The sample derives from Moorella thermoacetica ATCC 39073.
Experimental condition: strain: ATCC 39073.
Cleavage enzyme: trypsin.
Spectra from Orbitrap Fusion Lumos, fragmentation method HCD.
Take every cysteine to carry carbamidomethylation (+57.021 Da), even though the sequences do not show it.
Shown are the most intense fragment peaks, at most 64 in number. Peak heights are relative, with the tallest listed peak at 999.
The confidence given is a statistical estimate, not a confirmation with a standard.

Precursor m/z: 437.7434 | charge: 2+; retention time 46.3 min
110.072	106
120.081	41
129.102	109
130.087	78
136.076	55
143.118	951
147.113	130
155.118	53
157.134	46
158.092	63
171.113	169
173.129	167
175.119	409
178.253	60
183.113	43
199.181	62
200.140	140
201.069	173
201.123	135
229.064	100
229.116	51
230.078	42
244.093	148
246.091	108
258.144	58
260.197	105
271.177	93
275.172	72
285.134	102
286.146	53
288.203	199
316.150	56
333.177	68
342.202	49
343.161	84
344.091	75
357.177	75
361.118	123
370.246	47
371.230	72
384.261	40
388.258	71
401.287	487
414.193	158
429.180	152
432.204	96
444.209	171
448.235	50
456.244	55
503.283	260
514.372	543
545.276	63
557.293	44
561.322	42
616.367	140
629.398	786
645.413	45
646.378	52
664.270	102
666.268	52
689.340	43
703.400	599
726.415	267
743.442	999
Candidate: MNDLLIR
How sure: 99%
Chemical formula: C37H67N11O11S
Calculated mass: 873.4742 Da
Error: -2.3 ppm
Neutral mass: 873.472 Da
Residues the ladder does not order: none
Peak assignments: 158.092 y1-NH3+; 175.119 y1+; 201.123 int. DL-CO; 229.064 b2-NH3+; 229.116 int. DL; 230.078 int. ND; 246.091 b2+; 271.177 y2-NH3+; 288.203 y2+; 342.202 int. DLL; 343.161 int. NDL; 344.091 b3-NH3+; 361.118 b3+; 384.261 y3-NH3+; 401.287 y3+; 456.244 int. NDLL; 514.372 y4+; 629.398 y5+; 726.415 y6-NH3+; 743.442 y6+
Likely also present: GLSLDQIK, 2+, precursor 437.26. Ions: 147.113 y1+; 171.113 b2+; 258.144 b3+; 260.197 y2+; 371.230 b4+; 388.258 y3+; 503.283 y4+; 616.367 y5+; 703.400 y6+